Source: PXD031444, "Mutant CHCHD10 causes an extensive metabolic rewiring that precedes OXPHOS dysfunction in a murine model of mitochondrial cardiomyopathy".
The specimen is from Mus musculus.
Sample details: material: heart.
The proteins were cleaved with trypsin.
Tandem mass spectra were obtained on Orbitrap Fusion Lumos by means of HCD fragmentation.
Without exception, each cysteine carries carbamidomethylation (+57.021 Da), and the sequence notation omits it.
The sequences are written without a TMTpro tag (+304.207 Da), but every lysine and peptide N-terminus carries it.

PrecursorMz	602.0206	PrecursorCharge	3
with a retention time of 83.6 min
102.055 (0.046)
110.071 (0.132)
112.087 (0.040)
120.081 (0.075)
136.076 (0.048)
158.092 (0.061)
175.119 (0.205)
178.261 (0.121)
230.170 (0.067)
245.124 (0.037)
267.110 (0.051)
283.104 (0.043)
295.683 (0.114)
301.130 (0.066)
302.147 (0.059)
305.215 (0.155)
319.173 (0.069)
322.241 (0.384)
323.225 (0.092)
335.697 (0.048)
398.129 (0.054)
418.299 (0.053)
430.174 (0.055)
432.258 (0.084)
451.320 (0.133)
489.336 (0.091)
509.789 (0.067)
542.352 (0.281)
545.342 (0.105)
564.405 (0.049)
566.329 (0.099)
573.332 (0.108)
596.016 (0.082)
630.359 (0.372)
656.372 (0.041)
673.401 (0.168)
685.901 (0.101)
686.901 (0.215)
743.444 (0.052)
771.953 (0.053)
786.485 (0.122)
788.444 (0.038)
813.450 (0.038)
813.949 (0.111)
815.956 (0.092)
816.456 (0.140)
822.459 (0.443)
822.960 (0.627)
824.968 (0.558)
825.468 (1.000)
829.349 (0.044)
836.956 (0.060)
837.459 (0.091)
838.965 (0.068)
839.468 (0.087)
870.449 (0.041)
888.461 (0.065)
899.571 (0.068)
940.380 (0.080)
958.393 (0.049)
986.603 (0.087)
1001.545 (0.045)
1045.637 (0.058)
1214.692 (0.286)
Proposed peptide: ERPMSLLQLLGSR (prob. 0.99)
Chemical formula: C72[13C]7H139N21[15N]2O22S
Monoisotopic mass: 1803.0361 Da
Precursor mass error: +2.1 ppm
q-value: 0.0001
Labelled peaks: 175.119 is y1, 319.173 is y3, 432.258 is y4, 545.342 is y5, 673.401 is y6, 786.485 is y7, 899.571 is y8, 986.603 is y9, 1214.692 is y11, 685.901 is y12++, 295.683 is b2++, 509.789 is b6++, 566.329 is b7++, 630.359 is b8++, 686.901 is b9++, 743.444 is b10++, 771.953 is b11++, 158.092 is y1-NH3, 245.124 is y2-NH3, 302.147 is y3-NH3, 656.372 is y6-NH3, 573.332 is b2-NH3, 335.697 is b3-NH3++, 888.461 is b5-NH3, 1001.545 is b6-NH3, 596.016 is parent-H2O+++, 102.055 is immonium E, 112.087 is immonium R-NH3, 305.215 is tag ion